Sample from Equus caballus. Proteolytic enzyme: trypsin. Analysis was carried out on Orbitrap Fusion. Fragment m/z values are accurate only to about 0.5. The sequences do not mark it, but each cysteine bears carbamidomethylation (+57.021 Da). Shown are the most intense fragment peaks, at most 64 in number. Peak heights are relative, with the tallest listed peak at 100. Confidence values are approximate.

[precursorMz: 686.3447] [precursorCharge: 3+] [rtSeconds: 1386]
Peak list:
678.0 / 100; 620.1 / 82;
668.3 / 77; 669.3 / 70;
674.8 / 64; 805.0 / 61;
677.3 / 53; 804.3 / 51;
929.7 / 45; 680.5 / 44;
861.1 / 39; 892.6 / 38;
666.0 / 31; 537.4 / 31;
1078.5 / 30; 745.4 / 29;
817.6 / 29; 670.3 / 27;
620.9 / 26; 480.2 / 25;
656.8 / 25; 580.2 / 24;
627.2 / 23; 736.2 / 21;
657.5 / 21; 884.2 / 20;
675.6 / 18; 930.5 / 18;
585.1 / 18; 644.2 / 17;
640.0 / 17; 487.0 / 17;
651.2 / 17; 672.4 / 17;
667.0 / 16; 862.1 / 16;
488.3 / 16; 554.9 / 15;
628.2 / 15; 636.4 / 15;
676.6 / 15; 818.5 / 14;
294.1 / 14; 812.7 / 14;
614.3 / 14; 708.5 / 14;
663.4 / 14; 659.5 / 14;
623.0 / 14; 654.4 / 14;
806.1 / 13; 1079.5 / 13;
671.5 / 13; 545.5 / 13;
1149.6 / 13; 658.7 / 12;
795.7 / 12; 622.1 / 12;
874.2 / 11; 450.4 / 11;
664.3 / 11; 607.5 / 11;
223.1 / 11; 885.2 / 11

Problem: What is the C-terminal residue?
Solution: Arginine (R)

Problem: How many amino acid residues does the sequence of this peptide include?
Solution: It has 17 residues.

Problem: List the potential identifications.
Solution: AQHLHQLAADTYKEFER - high

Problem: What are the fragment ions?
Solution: {"b_5++": 294.1, "b_8++ or b_4": 450.4, "y_7++": 487.0, "y_4": 580.2, "y_15+++": 620.1, "precursor-H2O+++": 680.5, "y_5": 708.5, "y_12++": 736.2, "y_13++ or b_14++": 804.3, "y_14++": 861.1, "y_15++": 929.7}

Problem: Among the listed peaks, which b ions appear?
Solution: b5.

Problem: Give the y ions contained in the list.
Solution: y4, y5, y7, y12, y14 and y15.

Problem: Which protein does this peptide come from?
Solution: Somatotropin (GH1, P01245), residues 43 to 59; number of other genes with the same peptide: 5.